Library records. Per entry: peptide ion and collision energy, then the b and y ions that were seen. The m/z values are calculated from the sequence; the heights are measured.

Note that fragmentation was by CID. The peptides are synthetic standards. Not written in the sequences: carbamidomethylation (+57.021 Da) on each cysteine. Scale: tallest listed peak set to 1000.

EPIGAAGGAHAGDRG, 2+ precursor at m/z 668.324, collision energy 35
232.14 125 "y2"
340.19 18 "b3"
342.16 3 "y7^2+"
347.17 30 "y3"
397.21 20 "b4"
399.19 28 "y9^2+"
404.19 334 "y4"
434.70 139 "y10^2+"
468.25 78 "b5"
470.22 98 "y11^2+"
475.23 375 "y5"
495.24 5 "b12^2+"
498.73 613 "y12^2+"
539.28 177 "b6"
552.76 14 "b13^2+"
555.28 502 "y13^2+"
596.30 74 "b7"
603.80 667 "y14^2+"
612.28 510 "y6"
630.81 151 "b14^2+"
653.33 43 "b8"
683.32 165 "y7"
724.36 89 "b9"
740.34 293 "y8"
797.36 1000 "y9"
861.42 95 "b10"
868.40 791 "y10"
932.46 96 "b11"
939.44 79 "y11"
989.48 14 "b12"
996.46 417 "y12"
1104.51 99 "b13"
1109.54 61 "y13"

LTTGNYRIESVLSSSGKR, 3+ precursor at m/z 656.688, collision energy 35
215.14 26 "b2"
224.14 2 "y4^2+"
267.65 11 "y5^2+"
303.21 4 "y2"
311.17 31 "y6^2+"
316.19 2 "b3"
360.24 26 "y3"
367.71 58 "y7^2+"
373.21 2 "b4"
417.25 14 "y8^2+"
447.27 56 "y4"
460.76 43 "y9^2+"
487.25 9 "b5"
524.77 14 "b9^2+"
525.28 18 "y10^2+"
534.30 146 "y5"
568.29 45 "b10^2+"
581.82 14 "y11^2+"
617.82 63 "b11^2+"
621.33 399 "y6"
650.31 7 "b6"
659.88 1 "y12^2+"
674.37 18 "b12^2+"
717.88 22 "b13^2+"
734.42 229 "y7"
741.41 48 "y13^2+"
761.40 4 "b14^2+"
798.43 57 "y14^2+"
804.92 4 "b15^2+"
806.42 20 "b7"
826.94 218 "y15^2+"
833.43 26 "b16^2+"
833.48 26 "y8"
877.46 1000 "y16^2+"
897.47 16 "b17^2+"
919.50 40 "b8"
920.52 74 "y9"
927.99 220 "y17^2+"
1048.54 25 "b9"
1049.56 24 "y10"
1135.57 23 "b10"
1162.64 1 "y11"
1234.64 51 "b11"
1347.73 12 "b12"
1434.76 1 "b13"
1521.79 1 "b14"
1608.82 1 "b15"

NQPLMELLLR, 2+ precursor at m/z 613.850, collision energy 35
175.12 3 "y1"
243.11 201 "b2"
288.20 47 "y2"
322.21 2 "y5^2+"
340.16 10 "b3"
387.73 1 "y6^2+"
401.29 26 "y3"
444.27 1 "y7^2+"
453.25 14 "b4"
492.80 105 "y8^2+"
514.37 27 "y4"
556.83 23 "y9^2+"
584.29 23 "b5"
643.41 43 "y5"
713.33 11 "b6"
774.45 46 "y6"
826.41 17 "b7"
887.54 19 "y7"
939.50 25 "b8"
984.59 1000 "y8"
1052.58 16 "b9"

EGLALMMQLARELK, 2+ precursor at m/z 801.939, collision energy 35
260.20 164 "y2"
300.16 102 "b3"
371.19 235 "b4"
389.24 60 "y3"
429.26 25 "y7^2+"
484.28 158 "b5"
494.78 23 "y8^2+"
545.34 390 "y4"
560.30 107 "y9^2+"
607.82 385 "b11^2+"
615.32 185 "b6"
616.38 695 "y5"
616.85 695 "y10^2+"
652.36 422 "y11^2+"
672.34 561 "b12^2+"
708.91 104 "y12^2+"
729.46 633 "y6"
737.42 549 "y13^2+"
746.36 116 "b7"
857.52 533 "y7"
874.42 99 "b8"
987.50 129 "b9"
988.56 1000 "y8"
1058.54 135 "b10"
1119.60 898 "y9"
1214.64 321 "b11"
1232.69 293 "y10"
1303.72 87 "y11"
1343.68 753 "b12"
1416.81 3 "y12"
1456.77 542 "b13"
1473.83 15 "y13"

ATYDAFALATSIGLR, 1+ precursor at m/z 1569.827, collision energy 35
451.18 1 "b4"
458.31 4 "y4"
522.22 1 "b5"
545.34 9 "y5"
646.39 9 "y6"
669.29 3 "b6"
717.43 14 "y7"
740.33 8 "b7"
830.51 15 "y8"
853.41 12 "b8"
901.55 19 "y9"
924.45 11 "b9"
1025.49 3 "b10"
1048.61 21 "y10"
1112.53 1 "b11"
1119.65 1000 "y11"
1234.68 36 "y12"
1282.63 2 "b13"
1395.72 2 "b14"
1397.74 21 "y13"
1498.79 5 "y14"